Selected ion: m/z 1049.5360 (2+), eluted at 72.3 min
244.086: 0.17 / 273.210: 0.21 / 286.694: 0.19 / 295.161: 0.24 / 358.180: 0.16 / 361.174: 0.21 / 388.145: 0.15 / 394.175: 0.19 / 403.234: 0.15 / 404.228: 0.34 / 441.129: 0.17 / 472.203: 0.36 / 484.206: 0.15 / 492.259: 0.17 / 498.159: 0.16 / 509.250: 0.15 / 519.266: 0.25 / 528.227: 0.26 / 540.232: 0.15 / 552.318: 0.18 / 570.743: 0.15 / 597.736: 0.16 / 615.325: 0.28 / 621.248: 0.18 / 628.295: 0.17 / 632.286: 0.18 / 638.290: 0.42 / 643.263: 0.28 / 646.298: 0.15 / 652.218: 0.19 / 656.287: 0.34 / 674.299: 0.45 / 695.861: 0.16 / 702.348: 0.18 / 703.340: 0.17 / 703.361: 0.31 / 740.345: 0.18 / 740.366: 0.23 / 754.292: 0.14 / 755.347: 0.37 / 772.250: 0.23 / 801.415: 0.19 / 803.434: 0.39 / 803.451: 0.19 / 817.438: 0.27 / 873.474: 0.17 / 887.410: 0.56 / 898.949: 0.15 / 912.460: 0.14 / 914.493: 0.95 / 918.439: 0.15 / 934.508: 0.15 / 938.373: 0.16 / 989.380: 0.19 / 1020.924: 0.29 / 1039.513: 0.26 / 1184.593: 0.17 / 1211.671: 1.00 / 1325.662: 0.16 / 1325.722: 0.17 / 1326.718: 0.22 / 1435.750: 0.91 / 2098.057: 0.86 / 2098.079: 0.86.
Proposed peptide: ENIDTTVNPTVIVSPDAGGAK - 0.90
Mods: none; Molecular formula: C89H148N24O34; Calculated mass: 2097.0590 Da; Share of listed intensity explained: 36%
Labelled peaks:
y_13	1211.671
y_10	914.493
precursor	2098.079
b_8	887.410
b_6	674.299
b_7-H2O	755.347
b_4	472.203
b_6-H2O	656.287
y_7	615.325
y_14 M+1	1326.718
y_9	801.415
y_8	702.348
y_14	1325.722
b_11	1184.593
y_5	403.234

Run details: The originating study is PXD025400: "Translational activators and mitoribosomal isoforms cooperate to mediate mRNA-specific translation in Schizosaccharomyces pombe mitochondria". The sample derives from Schizosaccharomyces pombe 927. The sample: material: mitochondria; extract: anti-cMyc immunoprecipitate. Cleaved with trypsin. What were the spectra measured on? timsTOF Pro.